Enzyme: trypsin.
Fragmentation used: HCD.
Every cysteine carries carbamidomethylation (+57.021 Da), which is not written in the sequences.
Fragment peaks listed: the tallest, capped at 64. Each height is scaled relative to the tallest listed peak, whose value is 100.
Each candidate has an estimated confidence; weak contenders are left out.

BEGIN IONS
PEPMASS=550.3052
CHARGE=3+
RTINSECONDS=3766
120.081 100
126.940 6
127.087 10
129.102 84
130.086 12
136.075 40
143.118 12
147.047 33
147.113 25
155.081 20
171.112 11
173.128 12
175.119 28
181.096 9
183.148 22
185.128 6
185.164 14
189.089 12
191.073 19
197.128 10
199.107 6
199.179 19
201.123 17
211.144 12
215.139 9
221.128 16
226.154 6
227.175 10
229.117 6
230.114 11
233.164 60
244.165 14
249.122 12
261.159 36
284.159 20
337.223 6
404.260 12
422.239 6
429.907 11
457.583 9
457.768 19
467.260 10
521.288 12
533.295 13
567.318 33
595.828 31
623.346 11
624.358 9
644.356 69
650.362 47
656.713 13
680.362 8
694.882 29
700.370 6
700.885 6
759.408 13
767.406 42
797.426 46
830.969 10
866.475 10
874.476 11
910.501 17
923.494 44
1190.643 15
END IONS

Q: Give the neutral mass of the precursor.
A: Taking the proton mass 1.00728 off the m/z and then multiplying by 3 gives 1647.894 Da.

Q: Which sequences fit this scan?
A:
- LFTPGPLGVSFETKR | near certain

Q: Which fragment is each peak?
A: 120.08: imm F; 127.09: internal-PG-CO; 143.12: internal-LG-CO; 155.08: internal-PG; 171.11: internal-LG; 175.12: y1; 181.10: internal-TP-H2O; 183.15: internal-PL-CO; 199.11: internal-TP; 211.14: internal-PL; 221.13: internal-FT-CO; 233.16: a2; 249.12: internal-FT; 261.16: b2; 404.26: y3; 422.24: internal-PGPLG; 429.91: y12+++; 533.30: y4; 567.32: y10++; 595.83: y11++; 644.36: y12++; 680.36: y5; 694.88: y13++; 759.41: y14-H2O++; 767.41: y6; 866.48: y7; 923.49: y8; 1190.64: y11